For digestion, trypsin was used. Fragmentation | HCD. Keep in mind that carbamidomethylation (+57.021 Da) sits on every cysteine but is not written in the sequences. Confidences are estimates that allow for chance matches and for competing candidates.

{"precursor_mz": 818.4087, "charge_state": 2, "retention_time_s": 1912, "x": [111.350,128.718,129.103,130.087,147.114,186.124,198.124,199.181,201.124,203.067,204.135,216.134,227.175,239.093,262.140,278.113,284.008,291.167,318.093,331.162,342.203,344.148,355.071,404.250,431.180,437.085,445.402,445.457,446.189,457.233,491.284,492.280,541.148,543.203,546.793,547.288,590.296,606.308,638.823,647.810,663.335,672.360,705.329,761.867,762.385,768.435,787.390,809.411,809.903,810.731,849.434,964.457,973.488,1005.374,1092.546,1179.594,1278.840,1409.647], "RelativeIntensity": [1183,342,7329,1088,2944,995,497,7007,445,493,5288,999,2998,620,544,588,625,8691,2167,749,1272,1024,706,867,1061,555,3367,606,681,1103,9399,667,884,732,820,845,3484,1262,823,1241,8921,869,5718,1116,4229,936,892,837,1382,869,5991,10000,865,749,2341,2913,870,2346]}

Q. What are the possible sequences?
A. ILDDSKDSVGDSLSGK
Certainty: very strong, 99%
Other possibilities: none

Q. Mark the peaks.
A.
y1-H2O 129.103
y1-NH3 130.087
y1 147.114
y2-H2O 186.124
int(SK-H2O) 198.124
a2 199.181
int(SL) 201.124
int(DS) 203.067
y2 204.135
int(SK) 216.134
b2 227.175
y3 291.167
int(DDS) 318.093
int(DSK) 331.162
b3 342.203
int(LDD) 344.148
y4 404.250
int(LDDS) 431.180
int(DDSK) 446.189
b4 457.233
y5 491.284
y12++ 590.296
y6 606.308
y13++ 647.810
y7 663.335
b6 672.360
y14++ 705.329
y15++ 761.867
b7 787.390
p-H2O++ 809.411
p-NH3++ 809.903
y9 849.434
y10 964.457
b9 973.488
y11 1092.546
y12 1179.594
y14 1409.647